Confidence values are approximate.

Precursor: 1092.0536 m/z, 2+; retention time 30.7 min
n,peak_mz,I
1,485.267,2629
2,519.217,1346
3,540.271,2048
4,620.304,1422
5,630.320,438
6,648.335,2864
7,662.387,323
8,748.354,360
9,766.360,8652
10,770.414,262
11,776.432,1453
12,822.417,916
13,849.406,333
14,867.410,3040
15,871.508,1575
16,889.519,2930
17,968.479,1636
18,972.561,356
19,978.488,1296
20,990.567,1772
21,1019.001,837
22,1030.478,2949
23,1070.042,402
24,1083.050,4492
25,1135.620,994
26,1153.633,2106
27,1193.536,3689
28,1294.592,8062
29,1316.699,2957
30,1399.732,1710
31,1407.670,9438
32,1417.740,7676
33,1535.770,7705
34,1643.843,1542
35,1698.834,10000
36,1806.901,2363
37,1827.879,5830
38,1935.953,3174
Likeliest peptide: AGVKEYKLTYYTPEYETK
Confidence in the match: almost certain
Close rivals: -
Elemental formula: C102H151N21O32; Monoisotopic mass: 2182.0834 Da; Precursor error: +4.2 ppm; Intensity explained: 97%; Cleavages seen: 14 of 17; Observed mass: 2182.093 Da; Residues the ladder does not order: A1-V3, P13-E14
Matched peaks: 485.267 b5, 540.271 y4, 630.320 b6-H2O, 648.335 b6, 748.354 y6-H2O, 766.360 y6, 776.432 b7, 822.417 b14 2+, 849.406 y7-H2O, 867.410 y7, 871.508 b8-H2O, 889.519 b8, 968.479 b16 2+, 972.561 b9-H2O, 978.488 y15 2+, 990.567 b9, 1019.001 b17 2+, 1030.478 y8, 1083.050 prec-H2O 2+, 1135.620 b10-H2O, 1153.633 b10, 1193.536 y9, 1294.592 y10, 1316.699 b11, 1399.732 b12-H2O, 1407.670 y11, 1417.740 b12, 1535.770 y12, 1643.843 b14, 1698.834 y13, 1806.901 b15, 1827.879 y14, 1935.953 b16

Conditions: The origin of the sample is Arabidopsis thaliana. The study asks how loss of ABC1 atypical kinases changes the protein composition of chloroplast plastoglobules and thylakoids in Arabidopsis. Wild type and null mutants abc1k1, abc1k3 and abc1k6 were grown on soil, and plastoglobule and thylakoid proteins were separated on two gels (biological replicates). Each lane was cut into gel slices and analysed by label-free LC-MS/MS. Sample details: strain: Col-0; time: 2.5 weeks growth; medium: soil, 16 hour photoperiod. Cleaved with trypsin. Mass spectrometer: Q Exactive.